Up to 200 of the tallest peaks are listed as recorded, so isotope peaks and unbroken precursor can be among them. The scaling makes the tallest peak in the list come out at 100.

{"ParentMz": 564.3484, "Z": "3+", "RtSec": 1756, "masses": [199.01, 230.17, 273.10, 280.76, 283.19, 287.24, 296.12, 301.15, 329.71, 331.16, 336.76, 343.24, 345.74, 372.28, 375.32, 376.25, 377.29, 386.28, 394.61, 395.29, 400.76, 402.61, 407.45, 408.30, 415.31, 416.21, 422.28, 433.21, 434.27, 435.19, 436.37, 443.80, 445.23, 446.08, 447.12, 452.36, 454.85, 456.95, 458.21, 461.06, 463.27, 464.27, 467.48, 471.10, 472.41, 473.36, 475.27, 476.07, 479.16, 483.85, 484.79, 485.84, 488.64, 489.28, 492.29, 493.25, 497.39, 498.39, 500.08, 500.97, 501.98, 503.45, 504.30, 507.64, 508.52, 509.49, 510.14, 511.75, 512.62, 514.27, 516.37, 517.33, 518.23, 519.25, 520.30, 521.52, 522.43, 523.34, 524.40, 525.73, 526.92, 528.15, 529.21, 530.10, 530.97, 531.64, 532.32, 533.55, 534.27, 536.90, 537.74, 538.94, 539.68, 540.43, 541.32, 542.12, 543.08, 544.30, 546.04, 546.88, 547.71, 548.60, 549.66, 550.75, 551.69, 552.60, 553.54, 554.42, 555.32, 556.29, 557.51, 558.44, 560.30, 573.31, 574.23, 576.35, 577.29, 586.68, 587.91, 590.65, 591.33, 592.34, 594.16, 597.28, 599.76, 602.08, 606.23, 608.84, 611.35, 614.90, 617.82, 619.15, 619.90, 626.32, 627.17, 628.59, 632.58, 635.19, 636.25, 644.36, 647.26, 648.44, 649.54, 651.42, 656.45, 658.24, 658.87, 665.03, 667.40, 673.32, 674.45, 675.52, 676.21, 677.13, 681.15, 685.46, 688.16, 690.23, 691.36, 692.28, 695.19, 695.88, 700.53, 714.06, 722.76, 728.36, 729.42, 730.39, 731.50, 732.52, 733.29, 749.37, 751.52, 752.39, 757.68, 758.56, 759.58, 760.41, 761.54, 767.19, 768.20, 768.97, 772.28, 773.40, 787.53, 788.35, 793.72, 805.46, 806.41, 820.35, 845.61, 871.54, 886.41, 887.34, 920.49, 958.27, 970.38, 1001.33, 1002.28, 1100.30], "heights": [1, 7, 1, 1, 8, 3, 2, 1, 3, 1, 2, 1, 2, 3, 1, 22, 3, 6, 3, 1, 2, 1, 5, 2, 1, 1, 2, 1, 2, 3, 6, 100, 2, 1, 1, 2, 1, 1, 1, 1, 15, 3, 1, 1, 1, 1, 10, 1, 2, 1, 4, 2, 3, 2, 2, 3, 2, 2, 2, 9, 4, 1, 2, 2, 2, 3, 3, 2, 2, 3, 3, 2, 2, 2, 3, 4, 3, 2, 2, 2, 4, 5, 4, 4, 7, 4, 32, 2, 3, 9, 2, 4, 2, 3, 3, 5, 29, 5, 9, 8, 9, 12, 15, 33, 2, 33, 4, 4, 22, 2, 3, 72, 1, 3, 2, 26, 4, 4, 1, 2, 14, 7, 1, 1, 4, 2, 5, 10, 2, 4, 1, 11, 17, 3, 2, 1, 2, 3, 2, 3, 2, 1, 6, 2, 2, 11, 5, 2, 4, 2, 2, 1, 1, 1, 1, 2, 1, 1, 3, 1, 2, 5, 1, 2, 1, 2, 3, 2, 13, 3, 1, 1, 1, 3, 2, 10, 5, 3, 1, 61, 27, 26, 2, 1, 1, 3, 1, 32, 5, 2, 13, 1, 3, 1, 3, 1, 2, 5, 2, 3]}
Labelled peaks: 376.25 [y1 +K[TMT6plex]]; 475.27 [y2 +V]; 576.35 [y3 +T]; 691.36 [y4 +D]; 805.46 [y5 +N]; 920.49 [y6 +D]; 443.80 [b4(2+)]; 500.97 [b5(2+) +N]; 608.84 [b7(2+) +DT]; 658.24 [b8(2+) or b2]; 377.29 [y1+i]; 577.29 [y3+i]; 692.28 [y4+i]; 806.41 [y5+i]
Assignment: [TMT6plex]-AK[TMT6plex]LDNDTVK[TMT6plex]
Match confidence: 99%
Other possibilities: none
Elemental formula: C66[13C]12H134N15[15N]3O22
Calculated monoisotopic mass: 1690.0234 Da
Error: +0.0 ppm
Bonds covered: 6 of 8
Source protein: Msx2-interacting protein (SPEN, Q96T58)
Taxon: Homo sapiens

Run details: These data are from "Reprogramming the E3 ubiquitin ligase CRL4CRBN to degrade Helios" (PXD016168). The analysed material came from Homo sapiens. Sample conditions: run type: fraction series; strain: Jurkat; material: cells; health: T-cell acute lymphoblastic leukemia cell line; time: 4 hours; tmt channels: vehicle (DMSO) x3, ALV1 1 µM, ALV2 1 µM; fraction: 1. Proteins were proteolysed with trypsin. For these measurements the instrument was Orbitrap Fusion Lumos and fragmentation was done by CID. Fragment tolerance: 0.5 m/z.